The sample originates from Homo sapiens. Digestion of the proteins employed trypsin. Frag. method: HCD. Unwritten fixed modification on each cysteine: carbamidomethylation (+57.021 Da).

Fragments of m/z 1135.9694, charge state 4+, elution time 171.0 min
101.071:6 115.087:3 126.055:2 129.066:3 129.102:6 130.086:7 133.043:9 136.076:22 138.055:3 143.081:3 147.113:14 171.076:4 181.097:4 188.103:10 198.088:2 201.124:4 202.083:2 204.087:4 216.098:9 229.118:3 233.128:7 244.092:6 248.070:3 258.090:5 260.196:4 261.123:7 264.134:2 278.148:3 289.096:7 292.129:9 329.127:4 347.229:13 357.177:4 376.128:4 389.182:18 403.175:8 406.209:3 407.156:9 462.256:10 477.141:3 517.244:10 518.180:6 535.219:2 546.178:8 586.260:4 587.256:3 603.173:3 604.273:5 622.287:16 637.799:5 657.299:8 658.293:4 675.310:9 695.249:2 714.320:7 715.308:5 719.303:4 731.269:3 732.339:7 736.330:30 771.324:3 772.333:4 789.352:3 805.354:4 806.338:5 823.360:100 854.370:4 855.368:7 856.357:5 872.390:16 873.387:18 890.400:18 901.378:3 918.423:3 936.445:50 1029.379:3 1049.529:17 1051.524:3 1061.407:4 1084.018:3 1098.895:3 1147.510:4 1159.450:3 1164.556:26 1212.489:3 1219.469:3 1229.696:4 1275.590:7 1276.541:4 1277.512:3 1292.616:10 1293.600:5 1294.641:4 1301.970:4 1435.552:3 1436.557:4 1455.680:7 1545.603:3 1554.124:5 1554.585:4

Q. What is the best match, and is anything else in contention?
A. NTPYQQGTPCAGCPDDCDKGLCTNSCQYQDLLSNCDSLK (99%)

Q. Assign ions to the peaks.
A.
imm Q: 101.071
int. AG: 129.066
y1-H2O: 129.102
y1-NH3: 130.086
imm C(cam): 133.043
imm Y: 136.076
y1: 147.113
a2: 188.103
b2-H2O: 198.088
int. LS: 201.124
int. NS: 202.083
b2: 216.098
int. DL: 229.118
int. PY-CO: 233.128
int. QD: 244.092
int. SC: 248.070
int. PC: 258.090
y2: 260.196
int. PY: 261.123
int. YQ-CO: 264.134
int. CQ: 289.096
int. YQ: 292.129
int. PCA: 329.127
y3: 347.229
int. QDL: 357.177
int. CTN: 376.128
int. PYQ: 389.182
y7-H2O 2+: 403.175
int. YQD: 407.156
y4: 462.256
int. SNCD: 477.141
int. PYQQ: 517.244
int. PCAGC: 546.178
b5-H2O: 586.260
int. PDDCD: 603.173
b5: 604.273
y5: 622.287
y11-H2O 2+: 637.799
int. PYQQGT: 675.310
b6-H2O: 714.320
b6-NH3: 715.308
y6-NH3: 719.303
int. PDDCDK: 731.269
y6: 736.330
b7-NH3: 772.333
b7: 789.352
y7-H2O: 805.354
y7-NH3: 806.338
y7: 823.360
y14 2+: 872.390
b8: 890.400
y8: 936.445
y9: 1049.529
y10: 1164.556
y11-NH3: 1275.590
y11: 1292.616
y12: 1455.680

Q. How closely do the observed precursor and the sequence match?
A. Calculated m/z: 1135.9683; error: +1.0 ppm.

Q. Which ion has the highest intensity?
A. At m/z 823.360: y7, corresponding to the last 7 residues (SNCDSLK), charge 1+.